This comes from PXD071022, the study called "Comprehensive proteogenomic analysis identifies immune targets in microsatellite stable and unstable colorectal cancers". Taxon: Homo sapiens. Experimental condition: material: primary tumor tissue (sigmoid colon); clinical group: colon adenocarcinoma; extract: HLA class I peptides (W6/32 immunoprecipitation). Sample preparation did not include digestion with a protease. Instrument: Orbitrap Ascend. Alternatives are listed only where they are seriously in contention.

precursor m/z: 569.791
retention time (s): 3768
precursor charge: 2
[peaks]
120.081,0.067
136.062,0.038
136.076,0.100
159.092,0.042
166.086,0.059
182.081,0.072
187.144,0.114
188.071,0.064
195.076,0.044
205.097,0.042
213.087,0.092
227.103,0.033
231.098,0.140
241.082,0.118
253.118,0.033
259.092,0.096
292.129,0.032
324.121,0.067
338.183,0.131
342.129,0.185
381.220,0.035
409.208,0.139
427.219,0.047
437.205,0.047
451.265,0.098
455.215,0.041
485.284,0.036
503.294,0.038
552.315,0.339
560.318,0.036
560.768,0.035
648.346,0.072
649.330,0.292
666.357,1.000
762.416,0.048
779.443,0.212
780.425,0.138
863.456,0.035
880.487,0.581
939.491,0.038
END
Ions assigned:
y(5): 666.357
y(7): 880.487
y(4): 552.315
y(5)-NH3: 649.330
y(6): 779.443
b(3)-H2O: 342.129
a(2): 231.098
y(2): 338.183
b(2)-H2O: 241.082
immonium Y: 136.076
y(3): 451.265
b(2): 259.092
y(5)-H2O: 648.346
y(1): 182.081
y(6)-NH3: 762.416
b(4)-H2O: 455.215
b(8)-H2O: 939.491
int. NTLR: 485.284
y(7)-NH3: 863.456
y(6)-H2O^2+: 381.220
Top candidate: EETLNTLRY
Match confidence: almost certain
Modified residues: none
Formula: C49H79N13O18
Calculated mass: 1137.5666 Da
Cleavages seen: 7 of 8
Protein match: Chromosome-associated kinesin KIF4A (KIF4A, O95239)
Residues: 321-329
Order taken from the database: none